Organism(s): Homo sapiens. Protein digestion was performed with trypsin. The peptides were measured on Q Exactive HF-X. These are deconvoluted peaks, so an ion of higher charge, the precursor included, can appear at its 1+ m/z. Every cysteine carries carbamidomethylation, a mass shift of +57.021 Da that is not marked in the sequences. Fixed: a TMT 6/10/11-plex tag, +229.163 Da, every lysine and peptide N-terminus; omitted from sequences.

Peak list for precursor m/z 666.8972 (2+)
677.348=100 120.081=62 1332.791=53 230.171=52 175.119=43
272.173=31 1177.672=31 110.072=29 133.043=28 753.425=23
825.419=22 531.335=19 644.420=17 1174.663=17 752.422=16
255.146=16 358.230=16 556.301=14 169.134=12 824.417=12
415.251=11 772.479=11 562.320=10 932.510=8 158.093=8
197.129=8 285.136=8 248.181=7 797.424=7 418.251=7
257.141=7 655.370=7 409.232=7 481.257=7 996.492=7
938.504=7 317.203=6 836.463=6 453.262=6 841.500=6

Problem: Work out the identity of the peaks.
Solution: {"133.043": "immonium C(cam)", "158.093": "y1-NH3", "175.119": "y1", "230.171": "cleaved tag", "317.203": "b1", "418.251": "b2", "531.335": "b3", "644.420": "b4", "772.479": "b5", "932.510": "b6", "1332.791": "precursor"}

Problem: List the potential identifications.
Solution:
#1 STLIQCLIR - 0.99

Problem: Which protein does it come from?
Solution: Ribosome biogenesis protein BMS1 homolog (BMS1, Q14692), residues 96 to 104.

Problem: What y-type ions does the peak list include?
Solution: y1.

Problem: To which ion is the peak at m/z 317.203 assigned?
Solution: The m/z 317.203 peak is b1, meaning the first residue (S), charge 1+.

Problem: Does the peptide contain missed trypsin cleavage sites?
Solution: None.